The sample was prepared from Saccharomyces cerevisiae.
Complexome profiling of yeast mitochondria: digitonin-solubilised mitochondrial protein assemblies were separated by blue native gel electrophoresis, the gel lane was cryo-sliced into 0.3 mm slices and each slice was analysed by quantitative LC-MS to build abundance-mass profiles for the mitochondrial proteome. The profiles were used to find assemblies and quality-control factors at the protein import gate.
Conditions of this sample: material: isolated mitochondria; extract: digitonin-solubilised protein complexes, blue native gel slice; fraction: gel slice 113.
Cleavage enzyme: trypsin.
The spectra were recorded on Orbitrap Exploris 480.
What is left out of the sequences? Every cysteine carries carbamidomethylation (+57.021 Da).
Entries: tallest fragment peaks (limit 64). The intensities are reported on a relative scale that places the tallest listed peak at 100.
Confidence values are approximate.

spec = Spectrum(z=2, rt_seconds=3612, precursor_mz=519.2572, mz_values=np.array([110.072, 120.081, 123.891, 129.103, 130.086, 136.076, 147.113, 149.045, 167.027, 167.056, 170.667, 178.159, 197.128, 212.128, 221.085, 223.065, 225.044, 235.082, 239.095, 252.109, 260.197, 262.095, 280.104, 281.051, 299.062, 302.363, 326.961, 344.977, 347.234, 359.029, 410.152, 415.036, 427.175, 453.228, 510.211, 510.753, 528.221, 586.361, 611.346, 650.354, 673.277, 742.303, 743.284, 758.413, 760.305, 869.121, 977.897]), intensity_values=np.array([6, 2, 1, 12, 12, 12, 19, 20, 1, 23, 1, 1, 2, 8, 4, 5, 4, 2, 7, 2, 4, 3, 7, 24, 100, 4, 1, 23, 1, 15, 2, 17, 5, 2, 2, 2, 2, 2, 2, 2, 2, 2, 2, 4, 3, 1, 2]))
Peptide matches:
1. (fo)-NHFTYSIK	90%
Formula: C48H68N12O14 | Error: +2.0 ppm | Intensity explained: 27% | From protein: Aldehyde dehydrogenase 5, mitochondrial (ALD5, P40047) | Protein's organism: Saccharomyces cerevisiae | Precursor neutral mass: 1036.500 Da | Residues the ladder does not order: N1-H2
Peak annotations: 110.072 (immonium H); 120.081 (immonium F); 129.103 (y1-H2O); 130.086 (y1-NH3); 136.076 (immonium Y); 147.113 (y1); 252.109 (a2); 260.197 (y2); 262.095 (b2-H2O); 280.104 (b2); 347.234 (y3); 410.152 (b3-NH3); 427.175 (b3); 510.211 (b4-H2O); 510.753 (precursor-NH3 2+); 528.221 (b4); 611.346 (y5); 673.277 (b5-H2O); 758.413 (y6); 760.305 (b6-H2O)